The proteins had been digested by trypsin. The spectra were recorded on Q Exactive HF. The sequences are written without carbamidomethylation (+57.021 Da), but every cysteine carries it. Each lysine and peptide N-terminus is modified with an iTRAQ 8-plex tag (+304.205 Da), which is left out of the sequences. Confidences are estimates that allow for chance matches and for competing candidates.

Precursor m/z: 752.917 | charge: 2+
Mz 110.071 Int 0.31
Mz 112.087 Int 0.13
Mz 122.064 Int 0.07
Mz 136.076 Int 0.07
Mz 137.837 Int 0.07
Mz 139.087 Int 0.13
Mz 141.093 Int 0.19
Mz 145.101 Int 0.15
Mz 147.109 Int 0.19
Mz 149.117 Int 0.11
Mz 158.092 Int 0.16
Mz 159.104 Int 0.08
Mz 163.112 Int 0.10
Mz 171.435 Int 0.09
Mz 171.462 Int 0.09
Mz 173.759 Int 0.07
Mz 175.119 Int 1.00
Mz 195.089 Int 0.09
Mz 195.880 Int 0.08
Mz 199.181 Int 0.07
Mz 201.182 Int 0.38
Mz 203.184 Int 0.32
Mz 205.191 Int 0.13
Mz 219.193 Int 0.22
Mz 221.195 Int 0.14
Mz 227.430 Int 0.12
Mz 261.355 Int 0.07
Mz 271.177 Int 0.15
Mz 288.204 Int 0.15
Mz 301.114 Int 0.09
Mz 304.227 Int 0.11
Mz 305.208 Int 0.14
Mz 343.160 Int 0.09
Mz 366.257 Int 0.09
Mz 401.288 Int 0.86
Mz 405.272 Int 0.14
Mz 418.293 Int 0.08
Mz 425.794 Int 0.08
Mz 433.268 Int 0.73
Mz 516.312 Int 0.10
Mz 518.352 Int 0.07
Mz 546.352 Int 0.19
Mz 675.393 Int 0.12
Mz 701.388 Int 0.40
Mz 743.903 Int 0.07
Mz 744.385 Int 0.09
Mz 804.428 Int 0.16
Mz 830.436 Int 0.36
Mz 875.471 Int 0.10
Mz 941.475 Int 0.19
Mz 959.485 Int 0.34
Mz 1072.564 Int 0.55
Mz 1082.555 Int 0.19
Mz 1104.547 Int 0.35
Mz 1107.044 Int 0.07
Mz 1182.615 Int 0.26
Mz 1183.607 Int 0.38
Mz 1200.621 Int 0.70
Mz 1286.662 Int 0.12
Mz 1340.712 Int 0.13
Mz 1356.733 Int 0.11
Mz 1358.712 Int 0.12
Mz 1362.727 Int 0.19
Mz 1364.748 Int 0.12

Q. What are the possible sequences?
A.
1. QLEEANDLLR | 0.99

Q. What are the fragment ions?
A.
y1: 175.119
y2: 288.204
y3: 401.288
y4: 516.312
y6: 701.388
y7: 830.436
y8: 959.485
y9: 1072.564
b1: 433.268
b2: 546.352
b3: 675.393
b4: 804.428
b5: 875.471
b7: 1104.547
y1-17: 158.092
y2-17: 271.177
y8-18: 941.475
b8-17: 1200.621
a1: 405.272
a2: 518.352
precursor-18^2+: 743.903
int AND: 301.114
int NDL: 343.160
imm(R-17): 112.087